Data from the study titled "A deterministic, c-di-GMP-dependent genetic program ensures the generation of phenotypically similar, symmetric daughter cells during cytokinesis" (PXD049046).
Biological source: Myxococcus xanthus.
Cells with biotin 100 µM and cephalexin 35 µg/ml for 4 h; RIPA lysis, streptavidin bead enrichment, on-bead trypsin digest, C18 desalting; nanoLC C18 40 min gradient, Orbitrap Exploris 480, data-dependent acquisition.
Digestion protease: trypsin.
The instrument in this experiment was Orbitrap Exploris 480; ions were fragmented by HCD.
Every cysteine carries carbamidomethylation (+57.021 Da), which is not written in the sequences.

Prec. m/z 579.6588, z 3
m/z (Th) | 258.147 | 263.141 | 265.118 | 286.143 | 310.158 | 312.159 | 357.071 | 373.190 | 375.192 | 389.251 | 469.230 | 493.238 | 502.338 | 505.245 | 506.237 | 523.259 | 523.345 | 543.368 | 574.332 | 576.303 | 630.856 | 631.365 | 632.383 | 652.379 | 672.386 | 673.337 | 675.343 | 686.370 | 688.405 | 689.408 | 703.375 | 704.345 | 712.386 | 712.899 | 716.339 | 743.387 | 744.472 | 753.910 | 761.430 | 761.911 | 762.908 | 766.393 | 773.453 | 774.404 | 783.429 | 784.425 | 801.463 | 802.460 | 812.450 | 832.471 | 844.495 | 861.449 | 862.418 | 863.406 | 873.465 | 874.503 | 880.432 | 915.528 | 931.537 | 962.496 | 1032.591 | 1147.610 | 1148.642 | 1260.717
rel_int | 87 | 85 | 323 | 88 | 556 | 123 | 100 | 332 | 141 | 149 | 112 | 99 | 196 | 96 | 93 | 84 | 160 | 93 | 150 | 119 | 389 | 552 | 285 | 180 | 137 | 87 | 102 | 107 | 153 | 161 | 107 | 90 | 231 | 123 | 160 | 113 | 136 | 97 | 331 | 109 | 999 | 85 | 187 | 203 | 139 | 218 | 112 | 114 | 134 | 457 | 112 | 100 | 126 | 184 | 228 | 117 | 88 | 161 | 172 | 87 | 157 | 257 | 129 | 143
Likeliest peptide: LVTYLDTVAGKCAVVK (confidence 99%)
Formula: C78H133N19O23S
Calculated monoisotopic mass: 1735.9542 Da
Source protein: Phosphatidylserine decarboxylase proenzyme (psd, Q1D614)
Taxon: Myxococcus xanthus
Neutral mass: 1735.955 Da
Stretches of unproven order: G10-K16
Peaks accounted for:
ion	m/z
y7	761.430
y8 +A	832.471
y9 +V	931.537
y10 +T	1032.591
y11 +D	1147.610
y12 +L	1260.717
y12++	630.856
y13++ +Y	712.386
y14++ +T	762.908
y15++ +V	812.450
y13-H2O++	703.375
y14-H2O++	753.910